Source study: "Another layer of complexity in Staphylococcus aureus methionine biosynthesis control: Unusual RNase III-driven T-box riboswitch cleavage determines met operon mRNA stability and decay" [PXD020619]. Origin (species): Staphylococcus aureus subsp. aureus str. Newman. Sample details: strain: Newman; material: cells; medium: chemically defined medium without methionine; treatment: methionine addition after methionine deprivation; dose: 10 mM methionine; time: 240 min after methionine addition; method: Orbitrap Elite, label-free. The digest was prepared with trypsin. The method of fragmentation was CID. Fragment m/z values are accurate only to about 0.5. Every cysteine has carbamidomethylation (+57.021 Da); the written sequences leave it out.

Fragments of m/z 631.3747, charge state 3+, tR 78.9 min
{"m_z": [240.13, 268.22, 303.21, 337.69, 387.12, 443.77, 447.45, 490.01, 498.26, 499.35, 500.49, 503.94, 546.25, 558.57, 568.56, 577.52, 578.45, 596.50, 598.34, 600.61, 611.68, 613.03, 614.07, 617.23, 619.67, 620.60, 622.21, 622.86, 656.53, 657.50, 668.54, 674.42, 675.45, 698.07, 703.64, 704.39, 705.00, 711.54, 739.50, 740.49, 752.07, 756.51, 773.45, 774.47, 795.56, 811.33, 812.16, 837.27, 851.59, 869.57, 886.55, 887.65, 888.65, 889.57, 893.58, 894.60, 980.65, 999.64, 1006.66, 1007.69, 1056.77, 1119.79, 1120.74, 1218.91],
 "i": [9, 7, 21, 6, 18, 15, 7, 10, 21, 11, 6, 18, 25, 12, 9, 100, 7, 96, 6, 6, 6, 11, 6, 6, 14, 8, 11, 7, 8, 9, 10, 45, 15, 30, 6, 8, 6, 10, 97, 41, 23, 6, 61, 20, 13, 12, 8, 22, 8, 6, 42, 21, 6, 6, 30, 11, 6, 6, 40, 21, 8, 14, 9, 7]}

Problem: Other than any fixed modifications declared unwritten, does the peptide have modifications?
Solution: No, there is none to report.

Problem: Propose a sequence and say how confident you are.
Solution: RLLDLGAPGIIVQNEKR
Conf.: high
Not ruled out: -

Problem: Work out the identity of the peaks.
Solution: y2 = 303.21, y5 2+ = 337.69, y7 2+ = 443.77, b9 2+ = 447.45, b4 = 498.26, b10 2+ = 503.94, y4 = 546.25, y10-H2O 2+ = 568.56, y10 2+ = 577.52, y11 2+ = 613.03, b6 = 668.54, y5 = 674.42, y5 13C = 675.45, y13 2+ = 698.07, a7 = 711.54, b7 = 739.50, b7 13C = 740.49, y6-NH3 = 756.51, y6 = 773.45, y6 13C = 774.47, b15 2+ = 795.56, y7-NH3 = 869.57, y7 = 886.55, y7 13C = 887.65, b9 = 893.58, b9 13C = 894.60, y8 = 999.64, b10 = 1006.66, b10 13C = 1007.69, y9 = 1056.77, b11 = 1119.79, b11 13C = 1120.74, b12 = 1218.91

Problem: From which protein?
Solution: DNA-directed RNA polymerase subunit beta' (rpoC, P0C1T4), residues 270 to 286 (not unique: other genes encoding it, 2).

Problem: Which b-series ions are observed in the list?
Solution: b4, b6, b7, b9, b10, b11, b12 and b15.